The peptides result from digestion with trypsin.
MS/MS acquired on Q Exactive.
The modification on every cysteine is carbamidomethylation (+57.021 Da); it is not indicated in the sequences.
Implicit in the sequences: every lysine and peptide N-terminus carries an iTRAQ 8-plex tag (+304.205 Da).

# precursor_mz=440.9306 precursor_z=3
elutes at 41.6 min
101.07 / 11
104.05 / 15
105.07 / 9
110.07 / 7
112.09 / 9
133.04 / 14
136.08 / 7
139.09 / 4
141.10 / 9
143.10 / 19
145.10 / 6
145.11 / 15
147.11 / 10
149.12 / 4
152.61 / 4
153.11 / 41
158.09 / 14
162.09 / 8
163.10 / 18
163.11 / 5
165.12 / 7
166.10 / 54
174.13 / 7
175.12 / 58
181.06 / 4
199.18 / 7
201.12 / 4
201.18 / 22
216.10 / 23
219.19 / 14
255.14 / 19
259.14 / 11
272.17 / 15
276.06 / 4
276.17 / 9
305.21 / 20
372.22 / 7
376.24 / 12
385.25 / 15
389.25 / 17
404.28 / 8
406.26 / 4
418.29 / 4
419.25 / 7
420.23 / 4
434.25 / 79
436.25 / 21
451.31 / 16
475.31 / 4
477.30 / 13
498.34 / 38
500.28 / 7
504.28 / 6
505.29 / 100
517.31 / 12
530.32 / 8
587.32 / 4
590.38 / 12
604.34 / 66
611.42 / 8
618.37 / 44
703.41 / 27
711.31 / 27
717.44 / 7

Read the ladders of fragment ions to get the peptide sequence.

Neutral precursor mass: 1319.770 Da, from m/z 440.9306 at charge 3+.

The y ions, taken from the C-terminus, build up from water plus a proton (19.018):
y1 175.12: +156.10 = R
y2 276.17: +101.05 = T
y3 389.25: +113.08 = L/I
y4 517.31: +128.06 = Q
y5 604.34: +87.03 = S
y6 703.41: +99.07 = V
Subtract the last y ion from the whole peptide (MH+): 617.37 = a gap, left open

b ladder from the N-terminus, baseline proton = 1.007:
b1 434.25: +433.24 = E with the terminal +304.21
b2 505.29: +71.04 = A
b3 618.37: +113.08 = L/I
b4 717.44: +99.07 = V

Sequence matched: EALVSQLTR (theoretical mass 1319.772 Da). The mass differences alone cannot distinguish L from I.

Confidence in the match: very high
Assignments: 175.12 = y1 +R, 276.17 = y2 +T, 389.25 = y3 +L, 517.31 = y4 +Q, 604.34 = y5 +S, 703.41 = y6 +V, 434.25 = b1 +E, 505.29 = b2 +A, 618.37 = b3 +L, 717.44 = b4 +V, 158.09 = y1-17, 259.14 = y2-17, 372.22 = y3-17, 500.28 = y4-17, 587.32 = y5-17, 406.26 = a1, 477.30 = a2, 590.38 = a3, 216.10 = internal SQ, 101.07 = imm. Q, 112.09 = imm. R-17